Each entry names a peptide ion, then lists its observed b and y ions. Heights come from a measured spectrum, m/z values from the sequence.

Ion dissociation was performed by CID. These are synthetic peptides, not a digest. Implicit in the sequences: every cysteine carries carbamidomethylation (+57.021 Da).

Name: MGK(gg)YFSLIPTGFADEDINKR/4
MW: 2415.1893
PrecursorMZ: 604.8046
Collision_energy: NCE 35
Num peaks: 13
454.893 23 y12+++
471.231 4 b7++
492.588 3 y13+++
527.773 14 b8++
582.786 1 y10++
681.836 100 y12++
738.378 3 y13++
741.339 3 b5
762.390 1 y19+++
794.920 1 y14++
838.436 1 y15++
941.455 6 b7
1054.539 3 b8

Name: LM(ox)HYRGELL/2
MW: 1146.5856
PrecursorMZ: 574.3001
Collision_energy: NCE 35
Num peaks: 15
245.186 5 y2
261.127 5 b2
387.689 2 b6++
398.186 4 b3
444.240 48 y7++
452.211 32 b7++
508.753 100 b8++
517.758 19 y8++
561.249 3 b4
587.351 6 y5
717.350 5 b5
750.414 13 y6
887.473 36 y7
903.414 12 b7
1016.498 3 b8

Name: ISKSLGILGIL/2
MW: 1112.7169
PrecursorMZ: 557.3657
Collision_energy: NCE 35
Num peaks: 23
201.123 6 b2
245.186 7 y2
302.207 10 y3
329.218 9 b3
406.766 2 b8++
415.292 44 y4
416.250 12 b4
435.276 22 b9++
457.308 2 y9++
491.818 100 b10++
500.824 6 y10++
528.376 6 y5
529.334 31 b5
585.397 17 y6
586.356 21 b6
698.481 6 y7
699.440 85 b7
785.513 11 y8
812.524 57 b8
869.545 91 b9
913.608 25 y9
982.630 22 b10
1000.640 10 y10

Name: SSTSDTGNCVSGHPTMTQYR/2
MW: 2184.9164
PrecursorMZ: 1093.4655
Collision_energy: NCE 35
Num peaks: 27
466.241 2 y3
567.289 6 y4
698.329 5 y5
775.846 1 y13++
799.377 3 y6
804.356 3 y14++
854.880 27 y15++
896.429 100 y7
910.321 1 b9
912.394 2 y16++
955.910 5 y17++
1006.410 6 b19++
1009.389 2 b10
1033.488 10 y8
1153.443 1 b12
1177.542 29 y10
1276.610 8 y11
1290.501 48 b13
1387.554 1 b14
1436.641 8 y12
1488.602 3 b15
1550.684 3 y13
1607.705 4 y14
1619.642 4 b16
1708.753 2 y15
1720.690 1 b17
1848.749 2 b18

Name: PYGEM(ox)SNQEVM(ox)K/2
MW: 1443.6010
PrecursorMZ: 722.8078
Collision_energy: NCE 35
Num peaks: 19
261.123 20 b2
294.148 40 y2
318.145 10 b3
393.217 30 y3
447.187 40 b4
522.259 30 y4
594.223 20 b5
650.318 20 y5
674.281 70 y11++
764.361 20 y6
795.298 10 b7
851.393 40 y7
923.356 10 b8
998.428 60 y8
1052.399 30 b9
1127.471 10 y9
1151.467 50 b10
1184.492 100 y10
1298.503 20 b11